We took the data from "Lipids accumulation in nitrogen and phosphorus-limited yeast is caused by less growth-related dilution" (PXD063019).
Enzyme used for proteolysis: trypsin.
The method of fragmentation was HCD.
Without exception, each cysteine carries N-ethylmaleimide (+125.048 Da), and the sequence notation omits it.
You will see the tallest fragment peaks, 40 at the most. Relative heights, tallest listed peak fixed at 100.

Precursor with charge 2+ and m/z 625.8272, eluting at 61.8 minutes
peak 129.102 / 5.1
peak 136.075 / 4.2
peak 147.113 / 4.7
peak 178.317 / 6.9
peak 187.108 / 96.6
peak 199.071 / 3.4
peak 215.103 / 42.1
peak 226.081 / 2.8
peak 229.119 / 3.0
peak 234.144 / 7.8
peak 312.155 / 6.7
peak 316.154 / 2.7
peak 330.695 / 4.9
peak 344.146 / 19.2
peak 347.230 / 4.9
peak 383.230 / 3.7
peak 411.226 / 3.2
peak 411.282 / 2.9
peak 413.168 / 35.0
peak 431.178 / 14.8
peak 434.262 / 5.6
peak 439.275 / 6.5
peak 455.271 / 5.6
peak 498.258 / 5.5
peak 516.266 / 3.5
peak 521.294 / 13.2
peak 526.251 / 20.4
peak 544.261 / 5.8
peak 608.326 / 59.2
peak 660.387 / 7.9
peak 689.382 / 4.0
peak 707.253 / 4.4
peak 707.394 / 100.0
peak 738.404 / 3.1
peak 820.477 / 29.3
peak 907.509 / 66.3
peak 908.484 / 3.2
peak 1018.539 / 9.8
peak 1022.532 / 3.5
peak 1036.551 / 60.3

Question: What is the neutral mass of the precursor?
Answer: 1249.640 Da, calculated as (m/z − 1.00728) × 2.

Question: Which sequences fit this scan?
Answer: DVESIVSSSLSK, very strong

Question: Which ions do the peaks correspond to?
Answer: y1-H2O (129.102), y1 (147.113), a2 (187.108), b2 (215.103), internal VE (229.119), y2 (234.144), a3 (316.154), b3 (344.146), y3 (347.230), b4-H2O (413.168), b4 (431.178), y4 (434.262), a5 (516.266), y5 (521.294), b5-H2O (526.251), b5 (544.261), y6 (608.326), y7-H2O (689.382), y7 (707.394), y8 (820.477), y9 (907.509), y10-H2O (1018.539), y10 (1036.551)

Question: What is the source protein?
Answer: Non-structural maintenance of chromosomes element 1 homolog (FGENESH: predicted gene_1.438, A0A0K3C7C2, Rhodotorula toruloides), residues 447 to 458 (other genes whose proteins hold it: 3).